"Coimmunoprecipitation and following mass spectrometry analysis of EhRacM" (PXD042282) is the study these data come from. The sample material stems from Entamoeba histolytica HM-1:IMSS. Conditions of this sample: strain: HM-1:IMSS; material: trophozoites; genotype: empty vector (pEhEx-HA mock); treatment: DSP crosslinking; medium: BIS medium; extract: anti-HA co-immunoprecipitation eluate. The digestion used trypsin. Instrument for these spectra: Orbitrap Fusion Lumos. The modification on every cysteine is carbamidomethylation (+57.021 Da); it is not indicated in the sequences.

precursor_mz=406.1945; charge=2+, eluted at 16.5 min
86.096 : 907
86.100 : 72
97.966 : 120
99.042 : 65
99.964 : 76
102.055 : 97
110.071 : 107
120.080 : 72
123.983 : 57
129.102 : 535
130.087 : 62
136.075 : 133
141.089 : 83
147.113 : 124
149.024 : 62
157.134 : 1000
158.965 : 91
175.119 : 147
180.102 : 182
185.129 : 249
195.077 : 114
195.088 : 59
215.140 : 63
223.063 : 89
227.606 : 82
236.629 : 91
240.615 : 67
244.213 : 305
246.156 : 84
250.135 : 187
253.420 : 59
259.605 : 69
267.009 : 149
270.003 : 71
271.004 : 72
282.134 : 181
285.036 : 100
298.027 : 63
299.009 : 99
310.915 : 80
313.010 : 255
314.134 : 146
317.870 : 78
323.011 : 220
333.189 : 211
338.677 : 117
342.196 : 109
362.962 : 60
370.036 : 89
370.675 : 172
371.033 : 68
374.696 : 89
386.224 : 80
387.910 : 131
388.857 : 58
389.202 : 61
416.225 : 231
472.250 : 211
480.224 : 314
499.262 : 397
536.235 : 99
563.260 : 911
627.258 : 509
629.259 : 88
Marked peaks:
175.119	y1+ +R
246.156	y2+ +A
333.189	y3+ +S
480.224	y4+ +M[Oxidation]
240.615	y4++
627.258	y5+ +M[Oxidation]
314.134	y5++
370.675	y6++ +L
185.129	b2+ +AL
416.225	y4-CH4SO+
563.260	y5-CH4SO+
282.134	y5-CH4SO++
338.677	y6-CH4SO++
157.134	a2+
86.096	Imm-L/I
Top hit: ALM[Oxidation]M[Oxidation]SAR
Conf.: 99%
Close rivals: none close
PTMs: oxidation on M3 and oxidation on M4
Calculated monoisotopic mass: 810.3728 Da
Precursor error: +2.0 ppm
Share of listed intensity explained: 48%
Measured neutral mass: 810.374 Da
Order not fixed by the main ion series: none